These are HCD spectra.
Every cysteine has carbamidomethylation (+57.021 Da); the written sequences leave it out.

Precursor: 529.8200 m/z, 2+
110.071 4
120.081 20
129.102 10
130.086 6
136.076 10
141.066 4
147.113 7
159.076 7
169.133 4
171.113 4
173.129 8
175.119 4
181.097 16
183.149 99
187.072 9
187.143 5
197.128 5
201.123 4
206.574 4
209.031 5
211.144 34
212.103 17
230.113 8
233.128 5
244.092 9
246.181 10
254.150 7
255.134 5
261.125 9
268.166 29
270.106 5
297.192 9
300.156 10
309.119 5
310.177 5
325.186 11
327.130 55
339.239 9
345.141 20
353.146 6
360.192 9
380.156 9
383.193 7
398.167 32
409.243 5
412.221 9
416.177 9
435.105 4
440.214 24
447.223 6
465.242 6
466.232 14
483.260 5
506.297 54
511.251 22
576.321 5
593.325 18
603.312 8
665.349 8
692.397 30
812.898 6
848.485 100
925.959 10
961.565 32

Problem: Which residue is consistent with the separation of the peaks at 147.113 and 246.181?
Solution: A residue mass of 99.068, that of valine (V), matches the observed gap of 99.068.

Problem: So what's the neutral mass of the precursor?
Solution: Applying (m/z − 1.00728) × 2 yields 1057.625 Da.

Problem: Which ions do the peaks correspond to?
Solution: 129.10 y1-H2O, 130.09 y1-NH3, 136.08 Y immonium, 147.11 y1, 171.11 int LG, 183.15 a2, 211.14 b2, 233.13 int PY-CO, 246.18 y2, 261.13 int PY, 268.17 b3, 360.19 int PYV, 409.24 y3, 447.22 int VSPY, 506.30 y4, 593.33 y5, 692.40 y6, 848.49 y8, 961.57 y9

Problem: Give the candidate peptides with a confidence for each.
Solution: PLGVVSPYVK (90%)

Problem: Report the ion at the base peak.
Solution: m/z 848.485 corresponds to y8, i.e. the last 8 residues (GVVSPYVK), charge 1+.

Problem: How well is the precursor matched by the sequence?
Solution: Computed m/z 529.8159, giving +7.8 ppm error.